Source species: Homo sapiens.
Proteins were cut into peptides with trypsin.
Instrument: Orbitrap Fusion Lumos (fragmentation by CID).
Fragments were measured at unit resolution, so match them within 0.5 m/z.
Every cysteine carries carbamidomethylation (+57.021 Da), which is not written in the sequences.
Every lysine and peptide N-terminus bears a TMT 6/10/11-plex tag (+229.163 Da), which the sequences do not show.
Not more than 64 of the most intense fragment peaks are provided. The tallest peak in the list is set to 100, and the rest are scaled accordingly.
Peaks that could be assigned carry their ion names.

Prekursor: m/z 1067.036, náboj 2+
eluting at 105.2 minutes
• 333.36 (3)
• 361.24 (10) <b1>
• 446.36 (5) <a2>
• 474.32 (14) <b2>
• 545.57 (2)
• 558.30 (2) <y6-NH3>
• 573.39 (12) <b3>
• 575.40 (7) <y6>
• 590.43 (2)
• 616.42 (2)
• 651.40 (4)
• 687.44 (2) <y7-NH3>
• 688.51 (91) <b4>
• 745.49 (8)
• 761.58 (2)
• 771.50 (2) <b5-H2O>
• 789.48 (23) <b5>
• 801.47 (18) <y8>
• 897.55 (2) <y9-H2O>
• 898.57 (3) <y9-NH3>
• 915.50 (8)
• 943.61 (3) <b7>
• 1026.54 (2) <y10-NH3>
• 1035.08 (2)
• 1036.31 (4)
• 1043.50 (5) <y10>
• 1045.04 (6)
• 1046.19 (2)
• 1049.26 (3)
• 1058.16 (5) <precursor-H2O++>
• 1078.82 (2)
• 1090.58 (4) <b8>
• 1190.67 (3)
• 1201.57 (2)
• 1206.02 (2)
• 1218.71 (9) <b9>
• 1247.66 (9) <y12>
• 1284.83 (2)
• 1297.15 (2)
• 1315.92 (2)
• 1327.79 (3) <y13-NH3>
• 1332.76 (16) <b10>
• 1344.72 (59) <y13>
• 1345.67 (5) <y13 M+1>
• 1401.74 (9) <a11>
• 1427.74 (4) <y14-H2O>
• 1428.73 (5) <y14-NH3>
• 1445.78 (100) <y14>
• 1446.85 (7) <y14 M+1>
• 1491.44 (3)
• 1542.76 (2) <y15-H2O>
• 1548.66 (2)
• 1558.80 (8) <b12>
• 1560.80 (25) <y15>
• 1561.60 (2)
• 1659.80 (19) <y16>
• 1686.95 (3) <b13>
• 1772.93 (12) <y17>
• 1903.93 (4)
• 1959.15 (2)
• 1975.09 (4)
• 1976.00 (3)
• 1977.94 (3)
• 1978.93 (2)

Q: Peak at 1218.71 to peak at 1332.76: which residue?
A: The residue mass of asparagine (N) is 114.04, which matches the gap of 114.05.

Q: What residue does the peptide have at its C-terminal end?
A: Arginine (R).

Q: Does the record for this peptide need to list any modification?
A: The answer is no.

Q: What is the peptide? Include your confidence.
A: MIVDTPGFQNPEQGGSAR
Confidence: secure

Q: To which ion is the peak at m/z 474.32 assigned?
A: m/z 474.32 is due to b2, that is, the first 2 residues (MI), charge 1+.

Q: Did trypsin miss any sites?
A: No.